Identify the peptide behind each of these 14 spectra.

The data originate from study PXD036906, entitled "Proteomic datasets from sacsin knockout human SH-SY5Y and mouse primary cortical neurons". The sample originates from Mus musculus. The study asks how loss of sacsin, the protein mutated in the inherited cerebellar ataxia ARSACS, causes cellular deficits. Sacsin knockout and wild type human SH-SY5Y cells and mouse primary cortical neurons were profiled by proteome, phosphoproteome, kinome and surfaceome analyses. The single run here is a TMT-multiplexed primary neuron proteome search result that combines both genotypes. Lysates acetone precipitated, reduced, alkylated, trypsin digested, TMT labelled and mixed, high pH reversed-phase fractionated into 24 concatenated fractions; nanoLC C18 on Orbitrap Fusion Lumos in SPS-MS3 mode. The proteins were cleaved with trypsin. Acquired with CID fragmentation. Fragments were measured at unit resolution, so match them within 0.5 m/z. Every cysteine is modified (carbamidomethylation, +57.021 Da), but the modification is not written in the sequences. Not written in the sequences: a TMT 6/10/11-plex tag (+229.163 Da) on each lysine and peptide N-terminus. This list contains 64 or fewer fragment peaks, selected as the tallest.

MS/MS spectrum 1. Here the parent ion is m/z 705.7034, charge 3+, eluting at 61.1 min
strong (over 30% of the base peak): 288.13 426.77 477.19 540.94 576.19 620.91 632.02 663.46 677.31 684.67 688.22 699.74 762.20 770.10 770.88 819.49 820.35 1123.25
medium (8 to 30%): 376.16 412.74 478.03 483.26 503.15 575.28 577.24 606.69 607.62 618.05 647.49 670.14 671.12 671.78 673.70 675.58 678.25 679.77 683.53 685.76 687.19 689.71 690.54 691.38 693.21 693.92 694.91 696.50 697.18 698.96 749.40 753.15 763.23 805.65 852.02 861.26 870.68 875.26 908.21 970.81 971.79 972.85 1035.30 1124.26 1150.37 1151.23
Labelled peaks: y1+ 376.16 | y2+ 477.19 | y3+ 576.19 | y5+ 762.20 | y6+ 875.26 | y7+ 1035.30 | y8+ 1150.37 | y9++ 632.02 | y11++ 749.40 | b3+ 618.05 | b5++ 426.77 | b6++ 483.26 | b7++ 540.94 | b8++ 620.91 | b9++ 677.31 | b11++ 770.10 | b13++ 870.68 | y4-H2O+ or a4+ 687.19 | b12++ or y12-H2O++ 820.35 | precursor-H2O+++ 699.74 | y2+ isotope 478.03 | y3+ isotope 577.24 | y5+ isotope 763.23 | y8+ isotope 1151.23
Candidate: DLCPHLDCIGEVTK
Posterior probability: 0.99
Precursor error: -1.0 ppm
Order not shown by the fragments: D1-C3, P4-H5, G10-E11

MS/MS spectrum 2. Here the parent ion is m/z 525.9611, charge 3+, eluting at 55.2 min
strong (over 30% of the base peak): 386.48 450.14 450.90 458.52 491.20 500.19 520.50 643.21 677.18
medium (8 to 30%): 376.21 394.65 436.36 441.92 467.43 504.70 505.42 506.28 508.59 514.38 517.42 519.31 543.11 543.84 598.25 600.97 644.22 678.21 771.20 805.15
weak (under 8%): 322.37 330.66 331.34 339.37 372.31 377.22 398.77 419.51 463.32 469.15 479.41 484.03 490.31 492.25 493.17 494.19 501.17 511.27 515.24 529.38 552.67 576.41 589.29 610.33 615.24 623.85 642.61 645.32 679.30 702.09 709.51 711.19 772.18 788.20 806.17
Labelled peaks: y1+ 376.21 | y2+ 491.20 | y3+ 677.18 | y4+ 805.15 | y5++ 467.43 | b3+ 643.21 | b4+ 771.20 | b4++ 386.48 | b5++ 450.14 | b6++ 543.11 | b7++ 600.97 | a3+ 615.24 | y1+ isotope 377.22 | y2+ isotope 492.25 | b3+ isotope 644.22 | y3+ isotope 678.21 | b4+ isotope 772.18 | y4+ isotope 806.17
Candidate: YLHQQWDK
Posterior probability: 0.98
Precursor error: +0.2 ppm
Order not shown by the fragments: Y1-H3

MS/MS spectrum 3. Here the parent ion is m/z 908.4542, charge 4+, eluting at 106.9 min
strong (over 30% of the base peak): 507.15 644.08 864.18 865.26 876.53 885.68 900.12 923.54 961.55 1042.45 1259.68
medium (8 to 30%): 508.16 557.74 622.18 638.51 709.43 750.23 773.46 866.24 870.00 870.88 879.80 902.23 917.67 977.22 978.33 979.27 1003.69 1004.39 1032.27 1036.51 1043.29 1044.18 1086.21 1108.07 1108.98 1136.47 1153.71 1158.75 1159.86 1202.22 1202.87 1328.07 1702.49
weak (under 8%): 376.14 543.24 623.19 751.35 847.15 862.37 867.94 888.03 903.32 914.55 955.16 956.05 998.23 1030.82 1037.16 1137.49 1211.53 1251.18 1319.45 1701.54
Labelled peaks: y1+ 376.14 | y2+ 507.15 | y3+ 622.18 | y4+ 750.23 | y5+ 864.18 | y7++ 557.74 | y11++ 773.46 | y14+++ 644.08 | b3+ 543.24 | b15++ 979.27 | b17++ 1108.07 | b18++ 1136.47 | b19++ 1202.22 | b21++ 1328.07 | b21+++ 885.68 | b24+++ 1003.69 | b25+++ 1042.45 | y8-NH3+ 1211.53 | y2+ isotope 508.16 | y3+ isotope 623.19 | y4+ isotope 751.35 | y5+ isotope 865.26
Candidate: TLVMLDEQGEQLDRVEEGMNHINQDMK
Posterior probability: 0.99
Precursor error: -0.5 ppm
Order not shown by the fragments: T1-V3, M4-D13, R14-V15

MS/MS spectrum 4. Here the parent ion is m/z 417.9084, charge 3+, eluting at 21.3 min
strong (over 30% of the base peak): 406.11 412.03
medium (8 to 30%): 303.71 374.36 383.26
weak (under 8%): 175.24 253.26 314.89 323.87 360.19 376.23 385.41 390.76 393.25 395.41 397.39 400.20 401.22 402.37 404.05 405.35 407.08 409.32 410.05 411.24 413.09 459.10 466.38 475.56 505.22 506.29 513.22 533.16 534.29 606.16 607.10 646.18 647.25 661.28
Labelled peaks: y3+ 404.05 | y5+ 606.16 | y5++ 303.71 | b3+ 533.16 | b4+ 646.18 | b5++ 374.36 | precursor-H2O+++ 412.03 | y5+ isotope 607.10 | b4+ isotope 647.25
Candidate: TTTLTTTQR
Posterior probability: 0.98
Precursor error: +0.0 ppm
Order not shown by the fragments: T1-T3, T7-R9

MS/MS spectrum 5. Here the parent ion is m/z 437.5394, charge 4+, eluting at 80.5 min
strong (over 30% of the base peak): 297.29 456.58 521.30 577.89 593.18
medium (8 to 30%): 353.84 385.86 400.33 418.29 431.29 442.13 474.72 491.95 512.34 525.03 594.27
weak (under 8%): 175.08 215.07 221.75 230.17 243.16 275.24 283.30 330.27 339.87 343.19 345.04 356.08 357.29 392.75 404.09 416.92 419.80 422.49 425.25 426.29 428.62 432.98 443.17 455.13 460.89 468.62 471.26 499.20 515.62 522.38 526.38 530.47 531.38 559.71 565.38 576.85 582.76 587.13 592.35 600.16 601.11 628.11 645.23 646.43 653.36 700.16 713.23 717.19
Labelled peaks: y1+ 175.08 | y4+ 442.13 | y5++ 400.33 | y6++ 456.58 | y7++ 521.30 | y8++ 577.89 | y8+++ 385.86 | y9+++ 431.29 | b1+ 343.19 | b3+ 593.18 | b3++ 297.29 | b4++ 353.84 | b5++ 418.29 | b6++ 474.72 | b7++ 653.36 | b9+++ 491.95 | b10+++ 525.03 | y7-H2O++ 512.34 | a3+ 565.38 | y4+ isotope 443.17 | b3+ isotope 594.27
Candidate: LIHLEIKPAVR
Posterior probability: 0.99
Precursor error: -0.0 ppm
Order not shown by the fragments: P8-A9

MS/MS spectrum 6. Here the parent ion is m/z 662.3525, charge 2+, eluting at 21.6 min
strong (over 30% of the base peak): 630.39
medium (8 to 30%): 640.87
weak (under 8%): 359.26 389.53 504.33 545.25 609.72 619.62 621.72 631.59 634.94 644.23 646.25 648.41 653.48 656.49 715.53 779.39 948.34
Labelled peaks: y2+ 504.33 | y4+ 779.39 | b3+ 545.25 | precursor-H2O++ 653.48
Candidate: EADM[Oxidation]QQK
Posterior probability: 0.90
Precursor error: -0.1 ppm
Order not shown by the fragments: E1-D3, M4-Q5, Q6-K7

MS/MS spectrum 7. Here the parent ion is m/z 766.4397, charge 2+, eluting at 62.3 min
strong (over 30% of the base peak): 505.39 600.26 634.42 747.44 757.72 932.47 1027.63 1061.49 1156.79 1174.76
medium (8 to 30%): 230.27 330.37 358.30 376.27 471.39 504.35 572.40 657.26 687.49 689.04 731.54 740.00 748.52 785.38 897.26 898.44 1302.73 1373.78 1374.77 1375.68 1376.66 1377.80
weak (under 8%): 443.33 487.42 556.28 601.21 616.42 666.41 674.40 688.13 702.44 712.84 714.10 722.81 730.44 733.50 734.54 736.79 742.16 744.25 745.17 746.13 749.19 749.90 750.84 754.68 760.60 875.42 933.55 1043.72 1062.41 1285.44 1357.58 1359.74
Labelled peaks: y1+ 376.27 | y2+ 505.39 | y3+ 634.42 | y4+ 747.44 | y5+ 875.42 | y6+ 932.47 | y7+ 1061.49 | y8+ 1174.76 | b1+ 358.30 | b2+ 471.39 | b3+ 600.26 | b4+ 657.26 | b5+ 785.38 | b6+ 898.44 | b7+ 1027.63 | b8+ 1156.79 | y2-H2O+ 487.42 | y3-H2O+ 616.42 | y4-NH3+ 730.44 | y7-H2O+ 1043.72 | a1+ 330.37 | a2+ 443.33 | a3+ 572.40 | precursor-H2O++ 757.72 | b3+ isotope 601.21 | y4+ isotope 748.52 | y6+ isotope 933.55 | y7+ isotope 1062.41
Candidate: QLEGQLEEK
Posterior probability: 0.99
Precursor error: -0.7 ppm
Order not shown by the fragments: none

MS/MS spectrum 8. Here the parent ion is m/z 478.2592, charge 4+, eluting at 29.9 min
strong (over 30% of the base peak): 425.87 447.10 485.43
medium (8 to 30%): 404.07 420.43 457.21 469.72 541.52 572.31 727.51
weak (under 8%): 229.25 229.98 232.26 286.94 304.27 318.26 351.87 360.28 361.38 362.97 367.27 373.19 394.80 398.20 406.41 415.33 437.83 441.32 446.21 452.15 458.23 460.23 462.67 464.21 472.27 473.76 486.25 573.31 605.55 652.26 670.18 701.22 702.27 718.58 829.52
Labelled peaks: y2+ 232.26 | y4+ 457.21 | y4++ 229.25 | y5+ 572.31 | y6+ 701.22 | b3++ 420.43 | b5++ 541.52 | b6++ 605.55 | b6+++ 404.07 | b7++ 670.18 | b7+++ 447.10 | b8++ 727.51 | b8+++ 485.43 | y4+ isotope 458.23 | y5+ isotope 573.31 | y6+ isotope 702.27
Candidate: KHDIEQEDPQGR
Posterior probability: 0.99
Precursor error: +0.9 ppm
Order not shown by the fragments: K1-D3, I4-E5, P9-Q10, G11-R12

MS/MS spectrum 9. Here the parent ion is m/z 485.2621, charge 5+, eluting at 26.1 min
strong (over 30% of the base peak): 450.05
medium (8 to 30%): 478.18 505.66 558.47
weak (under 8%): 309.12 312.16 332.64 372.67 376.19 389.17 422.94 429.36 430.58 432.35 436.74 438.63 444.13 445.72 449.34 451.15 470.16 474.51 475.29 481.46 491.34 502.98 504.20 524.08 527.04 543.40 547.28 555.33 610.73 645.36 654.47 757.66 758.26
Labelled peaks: y9++ 555.33 | y11++ 654.47 | b4++ 332.64 | b8++ 558.47 | y13-H2O+++ 505.66
Candidate: APEHIIPQPTQTDRAPEHR
Posterior probability: 0.90
Precursor error: +1.0 ppm
Order not shown by the fragments: A1-H4, I5-Q8, P9-T10, Q11-R19

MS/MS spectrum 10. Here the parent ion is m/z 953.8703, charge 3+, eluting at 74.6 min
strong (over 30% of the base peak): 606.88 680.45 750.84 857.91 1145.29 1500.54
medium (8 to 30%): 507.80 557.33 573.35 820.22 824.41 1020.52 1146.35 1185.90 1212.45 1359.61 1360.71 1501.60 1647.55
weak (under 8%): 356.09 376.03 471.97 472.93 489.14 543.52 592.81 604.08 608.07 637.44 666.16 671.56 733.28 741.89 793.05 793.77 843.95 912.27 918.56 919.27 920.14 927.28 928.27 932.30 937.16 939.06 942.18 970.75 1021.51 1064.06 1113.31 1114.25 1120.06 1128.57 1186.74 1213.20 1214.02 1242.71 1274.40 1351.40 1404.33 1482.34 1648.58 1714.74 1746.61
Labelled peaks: y1+ 376.03 | y2+ 489.14 | y3+ 604.08 | y4+ 733.28 | y5+ 820.22 | y6+ 919.27 | y8+ 1145.29 | y8++ 573.35 | y9+ 1274.40 | y11+ 1500.54 | y11++ 750.84 | y12+ 1647.55 | y12++ 824.41 | y13+ 1746.61 | b5++ 507.80 | b6+ 1113.31 | b6++ 557.33 | b7+ 1212.45 | b7++ 606.88 | b8+ 1359.61 | b8++ 680.45 | b11+ 1714.74 | b11++ 857.91 | b13++ 970.75 | b14++ 1020.52 | b15++ 1064.06 | b17++ 1185.90 | b18++ 1242.71 | y6+ isotope 920.14 | y8+ isotope 1146.35 | b8+ isotope 1360.71 | y11+ isotope 1501.60 | y12+ isotope 1648.58
Candidate: IKNEAVVFPEEPEVSEDLK
Posterior probability: 0.99
Precursor error: +0.2 ppm
Order not shown by the fragments: I1-A5, P9-E10, P12-E13

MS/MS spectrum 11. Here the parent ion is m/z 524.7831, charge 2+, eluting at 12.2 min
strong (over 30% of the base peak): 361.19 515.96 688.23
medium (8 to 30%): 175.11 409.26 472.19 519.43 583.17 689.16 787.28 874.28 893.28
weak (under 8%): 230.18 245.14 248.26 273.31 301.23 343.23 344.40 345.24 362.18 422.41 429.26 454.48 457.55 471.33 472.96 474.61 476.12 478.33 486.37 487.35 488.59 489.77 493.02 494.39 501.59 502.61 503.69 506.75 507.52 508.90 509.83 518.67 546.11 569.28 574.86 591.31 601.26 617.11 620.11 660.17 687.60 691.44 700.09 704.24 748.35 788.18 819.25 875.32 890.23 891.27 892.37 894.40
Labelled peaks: y1+ 175.11 | y3+ 361.19 | y4+ 476.12 | y7+ 748.35 | b1+ 301.23 | b2+ 429.26 | b5+ 688.23 | b6+ 787.28 | b7+ 874.28 | y2-NH3+ 245.14 | y3-H2O+ 343.23 | precursor-H2O++ 515.96 | y3+ isotope 362.18 | b5+ isotope 689.16 | b6+ isotope 788.18 | b7+ isotope 875.32
Candidate: AQSGDVSR
Posterior probability: 0.99
Precursor error: +0.4 ppm
Order not shown by the fragments: S3-G4

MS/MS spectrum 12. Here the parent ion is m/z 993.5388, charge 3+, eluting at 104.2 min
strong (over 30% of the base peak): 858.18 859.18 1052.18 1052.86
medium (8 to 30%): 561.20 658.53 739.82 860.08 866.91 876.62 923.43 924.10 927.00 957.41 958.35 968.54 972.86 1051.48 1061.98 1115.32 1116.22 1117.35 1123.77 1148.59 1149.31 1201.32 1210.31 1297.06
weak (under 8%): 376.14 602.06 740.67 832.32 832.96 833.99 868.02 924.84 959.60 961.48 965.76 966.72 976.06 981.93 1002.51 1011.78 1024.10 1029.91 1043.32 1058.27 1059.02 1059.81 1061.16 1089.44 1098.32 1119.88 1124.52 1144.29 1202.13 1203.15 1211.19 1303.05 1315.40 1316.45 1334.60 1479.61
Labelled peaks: y5+ 561.20 | y8+ 858.18 | y9+ 957.41 | y11+ 1115.32 | y13++ 658.53 | y21++ 1123.77 | b8+ 1089.44 | b11++ 739.82 | y11-NH3+ 1098.32 | b14-H2O++ 866.91 | b15-H2O++ 923.43 | b18-H2O++ 1052.18 | y8+ isotope 859.18
Candidate: YGVSPENIILYGQSIGTVPTVDLASR
Posterior probability: 0.90
Precursor error: -0.6 ppm
Order not shown by the fragments: Y1-P5, E6-I8, I9-Y11, G12-Q13, S14-I15, G16-T17, P19-V21, D22-R26

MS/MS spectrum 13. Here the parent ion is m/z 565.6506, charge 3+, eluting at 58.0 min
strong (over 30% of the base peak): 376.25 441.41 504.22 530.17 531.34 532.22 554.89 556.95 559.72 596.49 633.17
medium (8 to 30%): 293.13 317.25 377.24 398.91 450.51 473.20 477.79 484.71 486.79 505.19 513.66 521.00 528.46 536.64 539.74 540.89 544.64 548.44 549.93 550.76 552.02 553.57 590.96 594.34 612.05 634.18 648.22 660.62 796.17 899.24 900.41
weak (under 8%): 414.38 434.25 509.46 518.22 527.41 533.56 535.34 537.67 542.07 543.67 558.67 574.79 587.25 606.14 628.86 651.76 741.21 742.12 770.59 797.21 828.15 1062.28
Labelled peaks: y1+ 376.25 | y2+ 504.22 | y3+ 633.17 | y4+ 796.17 | y4++ 398.91 | y5++ 434.25 | y6++ 477.79 | b3+ 531.34 | b5+ 741.21 | b7+ 899.24 | b7++ 450.51 | b8+ 1062.28 | b9++ 596.49 | b10++ 660.62 | b7-H2O++ 441.41 | b9-H2O++ 587.25 | y3++ or a1+ 317.25 | precursor-H2O+++ 559.72 | y1+ isotope 377.24 | y2+ isotope 505.19 | y3+ isotope 634.18 | b7+ isotope 900.41
Candidate: DVSPLSAYEQK
Posterior probability: 0.99
Precursor error: +0.4 ppm
Order not shown by the fragments: D1-S3, P4-L5

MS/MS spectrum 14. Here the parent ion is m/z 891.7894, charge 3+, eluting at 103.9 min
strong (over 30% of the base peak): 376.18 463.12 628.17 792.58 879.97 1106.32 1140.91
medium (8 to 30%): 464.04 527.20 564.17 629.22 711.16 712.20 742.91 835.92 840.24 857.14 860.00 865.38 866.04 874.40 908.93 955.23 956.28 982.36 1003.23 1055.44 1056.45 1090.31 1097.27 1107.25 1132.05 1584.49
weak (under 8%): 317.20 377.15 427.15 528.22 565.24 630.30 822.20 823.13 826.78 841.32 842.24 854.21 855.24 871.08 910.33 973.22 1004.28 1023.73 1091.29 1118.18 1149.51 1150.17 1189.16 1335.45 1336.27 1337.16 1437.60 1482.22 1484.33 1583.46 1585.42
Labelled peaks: y1+ 376.18 | y2+ 463.12 | y3+ 564.17 | y4+ 711.16 | y5+ 840.24 | y6+ 1003.23 | y7+ 1090.31 | y13++ 860.00 | y14++ 910.33 | b3+ 527.20 | b4+ 628.17 | b6+ 854.21 | b7+ 955.23 | b12++ 742.91 | b13++ 792.58 | b14++ 835.92 | b16++ 982.36 | b17++ 1055.44 | b18++ 1106.32 | b19++ 1149.51 | y5-H2O+ 822.20 | b14-H2O++ 826.78 | b19-H2O++ or b19-NH3++ 1140.91 | y1+ isotope 377.15 | y2+ isotope 464.04 | b3+ isotope 528.22 | y3+ isotope 565.24 | b4+ isotope 629.22 | y4+ isotope 712.20 | y5+ isotope 841.32 | b6+ isotope 855.24 | b7+ isotope 956.28 | y6+ isotope 1004.28 | y7+ isotope 1091.29
Candidate: SPLTPETPSSEEVSYEFTSK
Posterior probability: 0.99
Precursor error: -0.4 ppm
Order not shown by the fragments: S1-L3, P5-E6, P8-E12